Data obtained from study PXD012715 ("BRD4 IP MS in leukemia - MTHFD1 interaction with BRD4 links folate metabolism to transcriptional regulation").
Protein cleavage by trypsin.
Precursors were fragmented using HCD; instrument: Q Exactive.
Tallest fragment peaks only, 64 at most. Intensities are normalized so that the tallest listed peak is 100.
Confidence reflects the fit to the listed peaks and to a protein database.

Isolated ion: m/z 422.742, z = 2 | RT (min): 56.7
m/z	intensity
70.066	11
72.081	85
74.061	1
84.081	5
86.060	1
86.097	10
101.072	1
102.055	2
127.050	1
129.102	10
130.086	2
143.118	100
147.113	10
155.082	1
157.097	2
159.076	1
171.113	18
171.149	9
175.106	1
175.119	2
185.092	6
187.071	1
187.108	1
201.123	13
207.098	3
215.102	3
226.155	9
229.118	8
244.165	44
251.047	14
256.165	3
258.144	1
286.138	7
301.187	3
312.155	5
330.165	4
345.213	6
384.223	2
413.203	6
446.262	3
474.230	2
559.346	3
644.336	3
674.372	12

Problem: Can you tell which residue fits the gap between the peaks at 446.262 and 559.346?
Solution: Here the gap is 113.084, a match for leucine or isoleucine (L/I) with its residue mass of 113.084.

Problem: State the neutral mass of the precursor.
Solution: First m/z − 1.00728, then × 2: 843.469 Da.

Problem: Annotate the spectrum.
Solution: 147.113 (y1 +K); 244.165 (y2 +P); 345.213 (y3 +T); 446.262 (y4 +T); 559.346 (y5 +I); 674.372 (y6 +D); 171.113 (b2 +AV); 286.138 (b3 +D); 129.102 (y1-H2O); 130.086 (y1-NH3); 226.155 (y2-H2O); 143.118 (a2); 258.144 (a3); 187.108 (int VD-CO); 201.123 (int DI-CO); 215.102 (int VD); 229.118 (int DI); 312.155 (int DIT-H2O); 330.165 (int DIT); 70.066 (Imm-P); 72.081 (Imm-V); 74.061 (Imm-T); 84.081 (Imm-K-NH3); 86.097 (Imm-L/I)

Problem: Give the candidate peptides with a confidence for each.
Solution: AVDITTPK
Estimated confidence: 0.99

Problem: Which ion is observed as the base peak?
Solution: At m/z 143.118 the ion is a2, which denotes the first 2 residues (AV), charge 1+, minus CO.

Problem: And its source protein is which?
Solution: PC4 and SFRS1-interacting protein (PSIP1, O75475), residues 136 to 143.